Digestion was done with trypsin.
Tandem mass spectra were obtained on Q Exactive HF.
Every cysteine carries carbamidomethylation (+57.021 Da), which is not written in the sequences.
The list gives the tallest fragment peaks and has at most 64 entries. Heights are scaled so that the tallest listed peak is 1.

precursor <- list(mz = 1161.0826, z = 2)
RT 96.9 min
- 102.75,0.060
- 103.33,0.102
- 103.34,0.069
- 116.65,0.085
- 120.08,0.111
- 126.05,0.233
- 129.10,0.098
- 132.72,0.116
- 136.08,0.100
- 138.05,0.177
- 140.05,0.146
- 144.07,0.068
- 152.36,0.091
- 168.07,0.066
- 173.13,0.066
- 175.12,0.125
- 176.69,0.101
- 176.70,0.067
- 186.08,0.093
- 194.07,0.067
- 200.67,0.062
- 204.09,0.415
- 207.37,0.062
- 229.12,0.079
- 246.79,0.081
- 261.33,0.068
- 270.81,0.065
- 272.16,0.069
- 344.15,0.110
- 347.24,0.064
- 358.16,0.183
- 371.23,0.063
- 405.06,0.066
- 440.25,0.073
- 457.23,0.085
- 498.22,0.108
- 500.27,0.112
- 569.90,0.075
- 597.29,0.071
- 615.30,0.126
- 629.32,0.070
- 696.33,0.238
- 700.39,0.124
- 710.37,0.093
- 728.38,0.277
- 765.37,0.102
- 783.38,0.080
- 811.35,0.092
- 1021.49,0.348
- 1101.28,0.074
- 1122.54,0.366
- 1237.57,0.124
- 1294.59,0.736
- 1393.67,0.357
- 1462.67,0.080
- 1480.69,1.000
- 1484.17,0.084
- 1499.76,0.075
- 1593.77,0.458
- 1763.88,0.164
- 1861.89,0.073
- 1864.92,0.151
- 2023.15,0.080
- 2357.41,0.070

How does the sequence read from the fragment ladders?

With a charge of 2+, the precursor at m/z 1161.0826 amounts to 2320.151 Da as a neutral molecule.

y series from the C-terminal end, starting value H2O + H+ (19.018):
y1 175.12: +156.10 = R
y ion 696.33: +521.21 = an unread stretch
y ion 811.35: +115.02 = D
y ion 1021.49: +210.14 = a gap that may be L/I + P (this step gives no order)
y ion 1122.54: +101.05 = T
y ion 1237.57: +115.03 = D
y ion 1294.59: +57.02 = G
y ion 1393.67: +99.08 = V
y ion 1480.69: +87.02 = S
y ion 1593.77: +113.08 = L/I
y ion 1763.88: +170.11 = a gap that may be A + V, or G + L/I (this step gives no order)
y ion 1864.92: +101.04 = T
Delta (MH+ - last y): 456.24 = an unread stretch

We read the b series from the N-terminus, starting from a proton (1.007):
b2 229.12: +228.11 = a gap that may be D + L/I, or E + V, or M + P (this step gives no order)
b3 358.16: +129.04 = E
b4 457.23: +99.07 = V
b6 615.30: +158.07 = a gap that may be A + S, or G + T (this step gives no order)
b7 728.38: +113.08 = L/I

Across the two ladders, b 615.30 to the complement of y 1763.88: 57.01 = G

Reading, N- to C-terminus: (228.11 Da)EVTGLLSVGDT(210.14 Da)D(521.21 Da)R (unresolved stretches are given as masses). Any L could be I.

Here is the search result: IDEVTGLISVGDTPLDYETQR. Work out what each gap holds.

Gap 228.11 -> ID (228.111)
Gap 210.14 -> PL (210.137)
Gap 521.21 -> YETQ (521.212)
The whole peptide comes to 2320.143 Da, against 2320.151 measured.

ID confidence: near certain
Annotated peaks:
136.08 Y immonium
175.12 y1+
229.12 b2+
272.16 TGL internal
344.15 DEV internal
358.16 b3+
371.23 VTGL internal
457.23 b4+
597.29 b6-H2O+
615.30 b6+
696.33 y5+
700.39 a7+
710.37 b7-H2O+
728.38 b7+
811.35 y6+
1021.49 y8+
1122.54 y9+
1237.57 y10+
1294.59 y11+
1393.67 y12+
1462.67 y13-H2O+
1480.69 y13+
1593.77 y14+
1763.88 y16+
1864.92 y17+